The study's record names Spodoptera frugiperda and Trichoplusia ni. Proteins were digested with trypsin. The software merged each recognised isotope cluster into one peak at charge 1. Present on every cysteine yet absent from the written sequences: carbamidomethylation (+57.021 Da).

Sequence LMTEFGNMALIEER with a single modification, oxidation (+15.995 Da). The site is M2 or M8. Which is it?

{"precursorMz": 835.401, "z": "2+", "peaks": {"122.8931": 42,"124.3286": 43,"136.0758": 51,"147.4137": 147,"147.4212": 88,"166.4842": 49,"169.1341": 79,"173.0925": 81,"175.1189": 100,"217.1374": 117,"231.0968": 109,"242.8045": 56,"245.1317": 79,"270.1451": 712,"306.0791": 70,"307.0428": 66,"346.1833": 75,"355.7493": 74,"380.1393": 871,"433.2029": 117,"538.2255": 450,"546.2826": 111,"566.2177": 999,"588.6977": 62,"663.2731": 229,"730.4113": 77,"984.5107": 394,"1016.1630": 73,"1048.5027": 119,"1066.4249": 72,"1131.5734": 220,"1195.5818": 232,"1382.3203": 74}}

The assignment to M8 agrees with b2 at 245.1317, y9 at 1048.5027 and y10 at 1195.5818, while the assignment to M2 does not. The modification sits at M8, so the peptide is LMTEFGNM(+15.99)ALIEER.

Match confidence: almost certain
Peak annotations:
ion	m/z
y1	175.1189
a2	217.1374
b2	245.1317
b3	346.1833
y3	433.2029
y4	546.2826
y6	730.4113
y9-CH4SO	984.5107
y9	1048.5027
y10-CH4SO	1131.5734
y10	1195.5818